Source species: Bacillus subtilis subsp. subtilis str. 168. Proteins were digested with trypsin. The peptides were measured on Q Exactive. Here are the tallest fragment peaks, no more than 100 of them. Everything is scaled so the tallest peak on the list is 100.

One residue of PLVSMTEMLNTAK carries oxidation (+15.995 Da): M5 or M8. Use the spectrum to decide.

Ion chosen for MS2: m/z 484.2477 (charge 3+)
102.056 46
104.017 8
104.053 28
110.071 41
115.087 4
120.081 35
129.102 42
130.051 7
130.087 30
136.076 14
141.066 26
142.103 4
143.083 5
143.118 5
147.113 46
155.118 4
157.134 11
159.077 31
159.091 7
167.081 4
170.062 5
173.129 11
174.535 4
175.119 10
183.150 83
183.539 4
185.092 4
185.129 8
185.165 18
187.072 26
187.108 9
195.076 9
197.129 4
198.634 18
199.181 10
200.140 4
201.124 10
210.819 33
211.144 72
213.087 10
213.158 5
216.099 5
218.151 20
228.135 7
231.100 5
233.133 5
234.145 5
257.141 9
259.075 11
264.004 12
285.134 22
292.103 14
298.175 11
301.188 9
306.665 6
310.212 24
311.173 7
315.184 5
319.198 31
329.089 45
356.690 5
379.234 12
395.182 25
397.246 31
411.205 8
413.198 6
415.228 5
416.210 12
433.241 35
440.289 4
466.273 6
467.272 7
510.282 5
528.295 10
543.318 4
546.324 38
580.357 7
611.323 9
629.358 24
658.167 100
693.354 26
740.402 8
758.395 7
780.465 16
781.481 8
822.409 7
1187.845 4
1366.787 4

The modification is assigned to M8: PLVSMTEM(+15.99)LNTAK. The evidence from y6 at 693.354 and y7 at 822.409 fits M8 and not M5.

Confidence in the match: firm, 99%
Explained peaks:
102.056  imm. E
104.053  imm. M
129.102  y1-18
130.087  y1-17
147.113  y1
183.150  a2
200.140  y2-18
201.124  y2-17
211.144  b2
218.151  y2
301.188  y3-18
310.212  b3
319.198  y3
379.234  b4-18
397.246  b4
415.228  y4-18
416.210  y4-17
433.241  y4
510.282  b5-18
546.324  y5
611.323  b6-18
629.358  y6-64
693.354  y6
822.409  y7